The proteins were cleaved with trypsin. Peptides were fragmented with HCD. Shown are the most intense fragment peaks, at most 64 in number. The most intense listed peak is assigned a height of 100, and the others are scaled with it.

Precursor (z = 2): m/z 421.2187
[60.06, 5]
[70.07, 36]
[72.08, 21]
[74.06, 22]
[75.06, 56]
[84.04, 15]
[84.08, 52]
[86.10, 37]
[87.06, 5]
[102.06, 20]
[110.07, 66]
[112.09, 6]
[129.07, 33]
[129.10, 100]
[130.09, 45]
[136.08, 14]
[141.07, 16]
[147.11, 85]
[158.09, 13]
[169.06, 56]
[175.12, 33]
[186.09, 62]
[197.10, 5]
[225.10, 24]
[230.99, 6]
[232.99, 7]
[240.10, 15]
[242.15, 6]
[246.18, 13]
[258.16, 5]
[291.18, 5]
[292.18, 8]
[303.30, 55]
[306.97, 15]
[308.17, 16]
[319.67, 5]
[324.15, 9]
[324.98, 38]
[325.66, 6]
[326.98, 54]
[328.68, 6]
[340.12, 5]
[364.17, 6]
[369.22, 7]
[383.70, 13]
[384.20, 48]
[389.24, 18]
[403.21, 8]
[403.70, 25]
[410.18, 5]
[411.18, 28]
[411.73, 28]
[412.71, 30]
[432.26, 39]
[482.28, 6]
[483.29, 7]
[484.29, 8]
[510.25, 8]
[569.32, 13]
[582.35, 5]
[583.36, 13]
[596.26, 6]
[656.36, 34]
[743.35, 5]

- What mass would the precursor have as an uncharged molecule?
  Subtract 1.00728 from the m/z and multiply the result by 2: 840.423 Da.

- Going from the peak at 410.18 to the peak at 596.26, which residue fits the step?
  For a gap of 186.08, the match is tryptophan (W), with residue mass 186.08.

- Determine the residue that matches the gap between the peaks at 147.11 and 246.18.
  The gap comes to 99.07. The residue that fits is valine (V), residue mass 99.07.

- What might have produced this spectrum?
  {"GQSHWVK": "99%"}

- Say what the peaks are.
  147.11 -> y1 +K, 246.18 -> y2 +V, 432.26 -> y3 +W, 569.32 -> y4 +H, 656.36 -> y5 +S, 328.68 -> y5²⁺, 186.09 -> b2 +GQ, 410.18 -> b4 +SH, 596.26 -> b5 +W, 129.10 -> y1-H2O, 130.09 -> y1-NH3, 319.67 -> y5-H2O²⁺, 383.70 -> y6-H2O²⁺, 384.20 -> y6-NH3²⁺, 169.06 -> b2-NH3, 158.09 -> a2, 412.71 -> p-NH3²⁺, 411.18 -> int. SHW, 510.25 -> int. SHWV, 72.08 -> V immonium, 84.04 -> Q-NH3 immonium, 84.08 -> K-NH3 immonium, 110.07 -> H immonium

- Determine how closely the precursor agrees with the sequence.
  Calculation gives m/z 421.2194, hence an error of -1.6 ppm.

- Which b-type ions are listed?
  b2, b4 and b5.

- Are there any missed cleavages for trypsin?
  None were missed.